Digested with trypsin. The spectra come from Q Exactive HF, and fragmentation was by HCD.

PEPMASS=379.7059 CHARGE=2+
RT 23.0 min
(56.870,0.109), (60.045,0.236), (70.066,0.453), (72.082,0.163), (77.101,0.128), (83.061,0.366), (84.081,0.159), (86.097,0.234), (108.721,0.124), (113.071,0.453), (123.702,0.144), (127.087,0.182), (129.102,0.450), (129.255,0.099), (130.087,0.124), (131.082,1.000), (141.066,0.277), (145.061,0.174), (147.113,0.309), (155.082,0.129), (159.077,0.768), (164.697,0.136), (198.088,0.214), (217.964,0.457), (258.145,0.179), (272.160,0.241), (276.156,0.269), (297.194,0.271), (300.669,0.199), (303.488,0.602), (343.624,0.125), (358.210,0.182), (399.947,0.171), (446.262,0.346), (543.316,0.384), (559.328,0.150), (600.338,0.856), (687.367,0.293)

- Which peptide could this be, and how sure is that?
    ASGPGLEK	0.99

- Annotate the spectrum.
  - 131.08: a2+
- 600.34: y6+
- 159.08: b2+
- 70.07: Imm-P
- 129.10: y1-H2O+
- 543.32: y5+
- 446.26: y4+
- 147.11: y1+
- 687.37: y7+
- 141.07: b2-H2O+
- 276.16: y2+
- 272.16: y5++
- 60.05: Imm-S
- 86.10: Imm-L/I
- 198.09: b3-H2O+
- 300.67: y6++
- 127.09: internal-GP-CO
- 258.15: y2-H2O+
- 145.06: internal-SG
- 84.08: Imm-K-NH3
- 155.08: internal-GP
- 130.09: y1-NH3+

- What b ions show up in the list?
  b2.